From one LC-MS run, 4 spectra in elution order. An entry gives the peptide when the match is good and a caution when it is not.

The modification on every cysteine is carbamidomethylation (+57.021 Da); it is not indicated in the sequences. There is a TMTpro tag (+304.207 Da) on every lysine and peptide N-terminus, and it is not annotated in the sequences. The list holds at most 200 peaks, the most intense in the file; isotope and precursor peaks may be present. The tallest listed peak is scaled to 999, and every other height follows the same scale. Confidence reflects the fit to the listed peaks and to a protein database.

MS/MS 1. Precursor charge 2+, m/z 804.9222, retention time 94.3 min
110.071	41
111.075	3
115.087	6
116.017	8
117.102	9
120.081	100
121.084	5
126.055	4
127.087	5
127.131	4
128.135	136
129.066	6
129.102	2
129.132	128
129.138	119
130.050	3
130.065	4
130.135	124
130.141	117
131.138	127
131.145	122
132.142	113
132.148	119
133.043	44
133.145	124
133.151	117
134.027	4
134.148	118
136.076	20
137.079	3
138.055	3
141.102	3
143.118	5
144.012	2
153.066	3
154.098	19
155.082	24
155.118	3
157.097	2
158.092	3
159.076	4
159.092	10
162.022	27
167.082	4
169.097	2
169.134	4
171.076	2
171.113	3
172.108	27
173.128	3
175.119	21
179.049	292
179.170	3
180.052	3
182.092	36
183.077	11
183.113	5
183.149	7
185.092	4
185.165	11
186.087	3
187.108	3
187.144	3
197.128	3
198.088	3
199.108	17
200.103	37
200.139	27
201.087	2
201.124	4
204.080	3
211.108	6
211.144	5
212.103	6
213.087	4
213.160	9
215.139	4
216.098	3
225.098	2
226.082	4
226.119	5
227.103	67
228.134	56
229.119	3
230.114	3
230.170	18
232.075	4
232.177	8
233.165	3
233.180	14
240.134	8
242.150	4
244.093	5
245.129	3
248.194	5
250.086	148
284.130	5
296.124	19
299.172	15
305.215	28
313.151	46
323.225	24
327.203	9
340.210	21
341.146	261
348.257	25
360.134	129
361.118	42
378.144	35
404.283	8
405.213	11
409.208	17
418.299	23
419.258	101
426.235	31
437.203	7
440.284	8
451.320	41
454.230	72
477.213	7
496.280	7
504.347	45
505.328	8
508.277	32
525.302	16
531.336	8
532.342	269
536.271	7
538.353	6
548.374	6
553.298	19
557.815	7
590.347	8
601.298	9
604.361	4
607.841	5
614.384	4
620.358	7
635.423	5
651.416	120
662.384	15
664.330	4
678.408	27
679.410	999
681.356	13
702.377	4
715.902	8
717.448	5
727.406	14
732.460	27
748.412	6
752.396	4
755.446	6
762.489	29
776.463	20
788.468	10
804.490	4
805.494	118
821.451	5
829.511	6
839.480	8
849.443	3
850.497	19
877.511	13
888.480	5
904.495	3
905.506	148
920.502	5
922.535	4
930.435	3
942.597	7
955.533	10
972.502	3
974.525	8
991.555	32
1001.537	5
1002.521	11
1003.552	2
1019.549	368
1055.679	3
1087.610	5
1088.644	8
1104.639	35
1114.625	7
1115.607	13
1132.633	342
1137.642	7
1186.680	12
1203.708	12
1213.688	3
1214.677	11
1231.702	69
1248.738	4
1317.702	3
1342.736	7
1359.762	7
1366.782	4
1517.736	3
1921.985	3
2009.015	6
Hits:
#1 NLFPENLVQAC - 99%
Fragment annotation:
mz,ion
179.05,y1
250.09,y2
378.14,y3
477.21,y4
930.44,y8
419.26,b1
532.34,b2
679.41,b3
776.46,b4
905.51,b5
1019.55,b6
1132.63,b7
1231.70,b8
1359.76,b9
232.08,y2-H2O
360.13,y3-H2O
361.12,y3-NH3
662.38,b3-NH3
888.48,b5-NH3
1001.54,b6-H2O
1002.52,b6-NH3
1114.63,b7-H2O
1115.61,b7-NH3
1213.69,b8-H2O
1214.68,b8-NH3
1342.74,b9-NH3
504.35,a2
651.42,a3
877.51,a5
991.56,a6
1104.64,a7
1203.71,a8
172.11,int(QA-CO)
185.17,int(LV-CO)
199.11,int(PE-CO)
200.10,int(QA)
200.14,int(NL-CO)
213.16,int(LV)
216.10,int(EN-CO)
226.08,int(EN-H2O)
227.10,int(PE)
228.13,int(NL)
244.09,int(EN)
245.13,int(FP)
299.17,int(VQA)
327.20,int(NLV)
341.15,int(PEN)
454.23,int(PENL)
553.30,int(PENLV)
681.36,int(PENLVQ)
120.08,F immonium
133.04,C(cam) immonium
305.22,intact tag
127.13,tag reporter
128.14,tag reporter
129.13,tag reporter
129.14,tag reporter
130.14,tag reporter
130.14,tag reporter
131.14,tag reporter
131.15,tag reporter
132.14,tag reporter
132.15,tag reporter
133.15,tag reporter
133.15,tag reporter
134.15,tag reporter
121.08,F immonium isotope
180.05,y1 isotope

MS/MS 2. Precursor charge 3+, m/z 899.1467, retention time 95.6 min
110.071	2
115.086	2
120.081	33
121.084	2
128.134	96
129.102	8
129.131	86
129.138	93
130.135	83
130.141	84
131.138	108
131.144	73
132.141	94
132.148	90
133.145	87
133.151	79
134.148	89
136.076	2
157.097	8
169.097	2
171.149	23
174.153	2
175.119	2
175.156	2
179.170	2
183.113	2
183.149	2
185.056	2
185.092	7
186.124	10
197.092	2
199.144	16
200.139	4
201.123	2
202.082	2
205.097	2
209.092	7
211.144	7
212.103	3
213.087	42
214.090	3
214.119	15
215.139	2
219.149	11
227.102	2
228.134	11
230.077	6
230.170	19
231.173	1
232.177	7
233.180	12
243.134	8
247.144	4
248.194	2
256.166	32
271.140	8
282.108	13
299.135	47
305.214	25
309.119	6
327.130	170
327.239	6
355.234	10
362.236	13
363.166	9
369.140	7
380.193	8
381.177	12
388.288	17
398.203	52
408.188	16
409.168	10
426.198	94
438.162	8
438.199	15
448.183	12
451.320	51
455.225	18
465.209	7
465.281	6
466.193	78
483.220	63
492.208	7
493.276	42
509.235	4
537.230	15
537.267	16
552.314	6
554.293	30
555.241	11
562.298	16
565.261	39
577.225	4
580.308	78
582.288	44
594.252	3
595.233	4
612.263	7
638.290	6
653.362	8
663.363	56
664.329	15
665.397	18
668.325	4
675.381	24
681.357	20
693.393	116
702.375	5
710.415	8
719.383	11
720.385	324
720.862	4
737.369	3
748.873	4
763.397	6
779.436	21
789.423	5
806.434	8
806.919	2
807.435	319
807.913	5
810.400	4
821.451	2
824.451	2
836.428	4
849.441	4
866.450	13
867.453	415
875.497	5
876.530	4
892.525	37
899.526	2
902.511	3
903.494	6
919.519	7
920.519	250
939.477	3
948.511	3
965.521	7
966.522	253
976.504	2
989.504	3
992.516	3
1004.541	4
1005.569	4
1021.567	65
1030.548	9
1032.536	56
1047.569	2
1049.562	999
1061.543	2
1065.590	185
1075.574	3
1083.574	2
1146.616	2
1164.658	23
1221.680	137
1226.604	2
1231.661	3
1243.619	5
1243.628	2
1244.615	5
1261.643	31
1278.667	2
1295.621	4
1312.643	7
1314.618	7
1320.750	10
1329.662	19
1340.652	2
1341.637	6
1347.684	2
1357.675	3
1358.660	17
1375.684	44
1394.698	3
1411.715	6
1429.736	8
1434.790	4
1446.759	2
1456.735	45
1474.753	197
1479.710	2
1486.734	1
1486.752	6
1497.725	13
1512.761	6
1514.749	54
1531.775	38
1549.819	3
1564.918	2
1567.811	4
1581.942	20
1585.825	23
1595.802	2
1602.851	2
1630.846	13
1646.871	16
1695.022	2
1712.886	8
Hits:
#1 GMSLNLEPDNVGVVVFGN[Ammonia-loss]DK - 75%
#2 another sequence or form - 25%
Fragment annotation:
mz,ion
451.32,y1
663.36,y3
720.39,y4
867.45,y5
966.52,y6
1065.59,y7
1164.66,y8
1221.68,y9
1320.75,y10
1434.79,y11
1549.82,y12
1646.87,y13
362.24,b1
493.28,b2
580.31,b3
693.39,b4
807.44,b5
920.52,b6
1049.56,b7
1146.62,b8
1261.64,b9
1375.68,b10
1474.75,b11
1531.78,b12
1630.85,b13
702.38,y4-H2O
849.44,y5-H2O
948.51,y6-H2O
562.30,b3-H2O
675.38,b4-H2O
789.42,b5-H2O
902.51,b6-H2O
903.49,b6-NH3
1032.54,b7-NH3
1243.63,b9-H2O
1357.68,b10-H2O
1358.66,b10-NH3
1456.74,b11-H2O
1514.75,b12-NH3
1712.89,b14-NH3
465.28,a2
552.31,a3
665.40,a4
779.44,a5
892.53,a6
1021.57,a7
1347.68,a10
1446.76,a11
1602.85,a13
129.10,int(VG-CO)
157.10,int(VG)
171.15,int(VV-CO)
183.11,int(SL-H2O)
185.09,int(PD-CO)
186.12,int(NV-CO)
199.14,int(VV)
200.14,int(LN-CO)
201.12,int(SL)
202.08,int(DN-CO)
205.10,int(FG)
209.09,int(EP-H2O)
213.09,int(PD)
214.12,int(NV)
215.14,int(LE-CO)
219.15,int(VF-CO)
227.10,int(EP)
228.13,int(LN)
230.08,int(DN)
243.13,int(LE)
247.14,int(VF)
256.17,int(VGV)
271.14,int(NVG)
327.13,int(PDN)
355.23,int(VGVV)
426.20,int(PDNV)
483.22,int(PDNVG)
582.29,int(PDNVGV)
120.08,F immonium
305.21,intact tag
128.13,tag reporter
129.13,tag reporter
129.14,tag reporter
130.14,tag reporter
130.14,tag reporter
131.14,tag reporter
131.14,tag reporter
132.14,tag reporter
132.15,tag reporter
133.15,tag reporter
133.15,tag reporter
134.15,tag reporter
121.08,F immonium isotope
214.09,int(PD) isotope

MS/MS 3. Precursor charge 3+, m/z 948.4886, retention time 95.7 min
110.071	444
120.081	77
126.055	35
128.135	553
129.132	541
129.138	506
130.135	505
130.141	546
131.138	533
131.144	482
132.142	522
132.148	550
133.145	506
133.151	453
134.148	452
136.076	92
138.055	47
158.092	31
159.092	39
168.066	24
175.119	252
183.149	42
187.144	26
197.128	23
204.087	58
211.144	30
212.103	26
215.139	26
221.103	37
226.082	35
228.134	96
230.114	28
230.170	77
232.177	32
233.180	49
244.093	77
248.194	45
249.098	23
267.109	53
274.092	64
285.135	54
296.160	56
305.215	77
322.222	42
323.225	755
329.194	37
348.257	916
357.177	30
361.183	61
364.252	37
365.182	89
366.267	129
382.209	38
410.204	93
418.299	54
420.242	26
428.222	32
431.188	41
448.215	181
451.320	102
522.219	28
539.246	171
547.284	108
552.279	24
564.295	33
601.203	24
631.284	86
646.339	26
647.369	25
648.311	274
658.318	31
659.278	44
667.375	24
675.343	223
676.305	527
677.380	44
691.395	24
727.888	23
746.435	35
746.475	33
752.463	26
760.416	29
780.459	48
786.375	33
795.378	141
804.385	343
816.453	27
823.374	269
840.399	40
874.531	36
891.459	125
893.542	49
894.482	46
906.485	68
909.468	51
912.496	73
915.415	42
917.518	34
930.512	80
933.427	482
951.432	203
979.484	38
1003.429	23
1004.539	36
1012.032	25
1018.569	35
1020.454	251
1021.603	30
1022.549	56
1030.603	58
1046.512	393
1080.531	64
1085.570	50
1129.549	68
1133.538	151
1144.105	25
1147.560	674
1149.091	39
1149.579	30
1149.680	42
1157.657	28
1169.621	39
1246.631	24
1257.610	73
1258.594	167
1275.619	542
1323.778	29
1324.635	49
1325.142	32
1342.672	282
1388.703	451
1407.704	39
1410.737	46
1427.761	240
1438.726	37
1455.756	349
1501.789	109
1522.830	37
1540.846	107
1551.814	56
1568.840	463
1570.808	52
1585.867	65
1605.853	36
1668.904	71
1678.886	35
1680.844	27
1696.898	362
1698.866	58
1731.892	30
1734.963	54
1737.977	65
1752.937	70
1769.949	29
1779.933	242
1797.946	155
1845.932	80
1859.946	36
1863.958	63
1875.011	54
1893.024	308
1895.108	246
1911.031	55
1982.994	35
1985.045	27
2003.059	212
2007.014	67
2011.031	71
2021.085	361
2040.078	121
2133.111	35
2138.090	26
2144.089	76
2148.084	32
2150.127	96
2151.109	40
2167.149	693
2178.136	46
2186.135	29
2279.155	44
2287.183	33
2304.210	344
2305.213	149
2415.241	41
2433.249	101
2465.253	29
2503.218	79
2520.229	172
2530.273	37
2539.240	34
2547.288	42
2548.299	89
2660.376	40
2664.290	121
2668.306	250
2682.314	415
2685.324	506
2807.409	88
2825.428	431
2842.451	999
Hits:
#1 QALN[Ammonia-loss]EHFQSILQTLEEQVSGER - 45%
#2 Q[Ammonia-loss]ALNEHFQSILQTLEEQVSGER - 20%
#3 another sequence or form - 35%
Same sequence; the site is what is uncertain.
Fragment annotation (first sequence):
mz,ion
175.12,y1
361.18,y3
448.22,y4
547.28,y5
675.34,y6
804.39,y7
933.43,y8
1046.51,y9
1147.56,y10
1275.62,y11
1388.70,y12
1501.79,y13
1863.96,y16
564.30,b7 2+
1342.67,b9
1455.76,b10
1568.84,b11
1696.90,b12
1797.95,b13
1911.03,b14
2040.08,b15
1149.09,b17 2+
158.09,y1-NH3
431.19,y4-NH3
658.32,y6-NH3
786.38,y7-H2O
915.42,y8-H2O
1129.55,y10-H2O
1257.61,y11-H2O
1258.59,y11-NH3
1570.81,y14-H2O
1698.87,y15-H2O
1845.93,y16-H2O
1982.99,y17-H2O
1438.73,b10-NH3
1551.81,b11-NH3
1678.89,b12-H2O
1779.93,b13-H2O
1893.02,b14-H2O
1012.03,b15-NH3 2+
2279.16,b17-H2O
2465.25,b19-H2O
1427.76,a10
1540.85,a11
1668.90,a12
1769.95,a13
357.18,int(EQV)
110.07,H immonium
120.08,F immonium
305.22,intact tag
128.14,tag reporter
129.13,tag reporter
129.14,tag reporter
130.14,tag reporter
130.14,tag reporter
131.14,tag reporter
131.14,tag reporter
132.14,tag reporter
132.15,tag reporter
133.15,tag reporter
133.15,tag reporter
134.15,tag reporter

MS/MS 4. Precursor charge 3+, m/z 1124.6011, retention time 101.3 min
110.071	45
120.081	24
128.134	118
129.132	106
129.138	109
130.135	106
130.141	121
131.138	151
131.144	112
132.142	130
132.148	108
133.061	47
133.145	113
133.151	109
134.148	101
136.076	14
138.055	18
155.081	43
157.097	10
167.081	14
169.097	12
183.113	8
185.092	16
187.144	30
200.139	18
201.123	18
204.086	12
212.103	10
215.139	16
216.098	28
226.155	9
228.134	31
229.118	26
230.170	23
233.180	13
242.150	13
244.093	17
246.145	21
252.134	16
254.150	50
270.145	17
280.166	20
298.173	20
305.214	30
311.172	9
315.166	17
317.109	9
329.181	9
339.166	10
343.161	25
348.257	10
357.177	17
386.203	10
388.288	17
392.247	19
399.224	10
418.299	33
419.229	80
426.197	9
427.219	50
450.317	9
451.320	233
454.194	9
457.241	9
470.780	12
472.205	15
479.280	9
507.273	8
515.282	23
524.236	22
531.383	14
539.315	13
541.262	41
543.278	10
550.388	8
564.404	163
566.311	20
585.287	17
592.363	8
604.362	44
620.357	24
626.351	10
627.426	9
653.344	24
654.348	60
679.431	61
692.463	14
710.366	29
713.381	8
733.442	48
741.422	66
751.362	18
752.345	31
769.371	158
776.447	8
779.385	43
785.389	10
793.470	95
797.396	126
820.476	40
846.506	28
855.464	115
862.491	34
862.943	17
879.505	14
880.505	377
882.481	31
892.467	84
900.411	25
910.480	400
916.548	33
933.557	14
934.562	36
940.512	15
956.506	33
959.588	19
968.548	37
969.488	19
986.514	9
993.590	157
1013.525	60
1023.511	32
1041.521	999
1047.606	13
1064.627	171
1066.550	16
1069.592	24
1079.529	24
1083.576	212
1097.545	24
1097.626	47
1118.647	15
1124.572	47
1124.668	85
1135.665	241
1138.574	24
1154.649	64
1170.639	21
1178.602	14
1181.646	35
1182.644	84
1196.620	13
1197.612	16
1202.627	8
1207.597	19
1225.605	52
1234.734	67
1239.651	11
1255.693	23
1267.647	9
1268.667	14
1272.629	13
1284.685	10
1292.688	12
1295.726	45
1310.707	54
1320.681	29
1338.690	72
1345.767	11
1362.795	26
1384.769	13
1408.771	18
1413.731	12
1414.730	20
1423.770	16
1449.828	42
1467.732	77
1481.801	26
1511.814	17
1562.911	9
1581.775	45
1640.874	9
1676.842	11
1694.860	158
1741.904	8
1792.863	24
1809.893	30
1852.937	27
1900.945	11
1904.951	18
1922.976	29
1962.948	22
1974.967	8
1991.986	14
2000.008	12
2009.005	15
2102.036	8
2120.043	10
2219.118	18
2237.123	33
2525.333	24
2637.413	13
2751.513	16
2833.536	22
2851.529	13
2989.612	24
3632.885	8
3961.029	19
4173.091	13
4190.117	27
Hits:
#1 SSSSGSLMPSLENLDLSQVAAISNDLK - 99%
Fragment annotation:
mz,ion
451.32,y1
564.40,y2
679.43,y3
793.47,y4
880.51,y5
993.59,y6
1064.63,y7
1135.67,y8
1234.73,y9
1362.80,y10
1449.83,y11
1562.91,y12
392.25,b1
479.28,b2
566.31,b3
653.34,b4
710.37,b5
797.40,b6
910.48,b7
1041.52,b8
1138.57,b9
1225.61,b10
1338.69,b11
1467.73,b12
1581.78,b13
1694.86,b14
1809.89,b15
1922.98,b16
2237.12,b19
776.45,y4-NH3
862.49,y5-H2O
1047.61,y7-NH3
1118.65,y8-NH3
1345.77,y10-NH3
779.39,b6-H2O
892.47,b7-H2O
1023.51,b8-H2O
1207.60,b10-H2O
1320.68,b11-H2O
1676.84,b14-H2O
1792.86,b15-NH3
1904.95,b16-H2O
1991.99,b17-H2O
2120.04,b18-H2O
2219.12,b19-H2O
882.48,a7
1013.53,a8
1197.61,a10
157.10,int(PS-CO)
167.08,int(PS-H2O)
183.11,int(SL-H2O)
185.09,int(PS)
200.14,int(NL-CO)
201.12,int(SL)
216.10,int(SQ)
228.13,int(NL)
229.12,int(LD)
242.15,int(VAA)
244.09,int(EN)
311.17,int(LSQ-H2O)
315.17,int(SQV)
317.11,int(SND)
329.18,int(LSQ)
339.17,int(LEN-H2O)
343.16,int(NLD)
357.18,int(LEN)
386.20,int(SQVA)
427.22,int(PSLE)
472.21,int(ENLD)
541.26,int(PSLEN)
654.35,int(PSLENL)
305.21,intact tag
128.13,tag reporter
129.13,tag reporter
129.14,tag reporter
130.14,tag reporter
130.14,tag reporter
131.14,tag reporter
131.14,tag reporter
132.14,tag reporter
132.15,tag reporter
133.15,tag reporter
133.15,tag reporter
134.15,tag reporter

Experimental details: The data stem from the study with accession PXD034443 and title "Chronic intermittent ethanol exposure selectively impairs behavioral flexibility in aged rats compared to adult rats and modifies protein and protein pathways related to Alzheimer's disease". In terms of species, the sample is from Rattus norvegicus. Recorded for this sample: material: hippocampus; time: aged (70 weeks old at start); tmt mix: ethanol gavage and water gavage rats; fraction: 6. The protease used was trypsin. Recorded on Q Exactive HF.